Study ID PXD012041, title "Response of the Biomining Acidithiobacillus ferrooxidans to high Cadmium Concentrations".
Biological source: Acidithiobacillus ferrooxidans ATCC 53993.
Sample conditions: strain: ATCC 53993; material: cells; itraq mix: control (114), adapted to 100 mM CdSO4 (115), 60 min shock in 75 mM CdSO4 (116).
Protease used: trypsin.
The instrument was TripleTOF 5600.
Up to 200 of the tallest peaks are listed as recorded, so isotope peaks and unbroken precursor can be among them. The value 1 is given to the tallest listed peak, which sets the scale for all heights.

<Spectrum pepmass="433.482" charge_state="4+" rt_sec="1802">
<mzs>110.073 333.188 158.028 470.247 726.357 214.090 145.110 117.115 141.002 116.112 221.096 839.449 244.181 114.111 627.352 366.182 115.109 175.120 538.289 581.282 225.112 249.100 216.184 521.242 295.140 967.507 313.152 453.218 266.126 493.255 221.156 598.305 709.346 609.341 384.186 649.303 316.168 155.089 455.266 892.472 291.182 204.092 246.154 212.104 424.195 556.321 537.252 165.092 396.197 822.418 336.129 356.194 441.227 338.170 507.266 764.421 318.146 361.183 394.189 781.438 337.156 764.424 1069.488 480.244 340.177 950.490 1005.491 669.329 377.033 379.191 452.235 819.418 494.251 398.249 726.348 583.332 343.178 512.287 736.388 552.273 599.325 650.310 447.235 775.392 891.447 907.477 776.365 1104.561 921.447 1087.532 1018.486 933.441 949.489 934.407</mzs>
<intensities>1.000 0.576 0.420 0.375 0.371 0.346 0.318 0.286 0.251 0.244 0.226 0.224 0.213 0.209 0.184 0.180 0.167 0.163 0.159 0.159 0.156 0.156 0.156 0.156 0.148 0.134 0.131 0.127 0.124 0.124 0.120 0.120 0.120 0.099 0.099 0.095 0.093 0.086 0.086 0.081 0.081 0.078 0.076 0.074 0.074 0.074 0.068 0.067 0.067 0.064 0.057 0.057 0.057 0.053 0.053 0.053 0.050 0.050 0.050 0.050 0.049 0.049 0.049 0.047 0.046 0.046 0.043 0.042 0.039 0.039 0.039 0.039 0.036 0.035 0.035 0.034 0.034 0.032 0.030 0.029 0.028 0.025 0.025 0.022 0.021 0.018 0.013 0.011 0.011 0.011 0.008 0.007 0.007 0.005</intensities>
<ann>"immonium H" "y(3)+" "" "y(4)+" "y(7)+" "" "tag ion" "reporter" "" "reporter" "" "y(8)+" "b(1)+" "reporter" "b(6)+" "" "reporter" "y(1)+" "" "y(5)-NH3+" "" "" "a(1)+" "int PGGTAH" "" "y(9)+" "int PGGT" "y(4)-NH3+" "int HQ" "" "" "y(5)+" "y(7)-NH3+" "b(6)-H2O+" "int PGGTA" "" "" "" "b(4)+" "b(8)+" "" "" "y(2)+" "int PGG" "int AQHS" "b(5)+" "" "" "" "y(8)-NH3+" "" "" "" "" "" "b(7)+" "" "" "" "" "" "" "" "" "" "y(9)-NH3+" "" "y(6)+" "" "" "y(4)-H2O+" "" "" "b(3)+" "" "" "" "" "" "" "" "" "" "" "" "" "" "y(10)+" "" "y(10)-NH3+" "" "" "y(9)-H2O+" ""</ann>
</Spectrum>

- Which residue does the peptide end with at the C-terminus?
  Arginine, R.

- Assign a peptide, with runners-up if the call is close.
  [+144.1021]-VPGGTAHQLGAQHSAR
Match probability: 99%

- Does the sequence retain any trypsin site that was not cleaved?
  None.

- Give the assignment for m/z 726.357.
  m/z 726.357 represents y(7)+, namely the last 7 residues (GAQHSAR), charge 1+.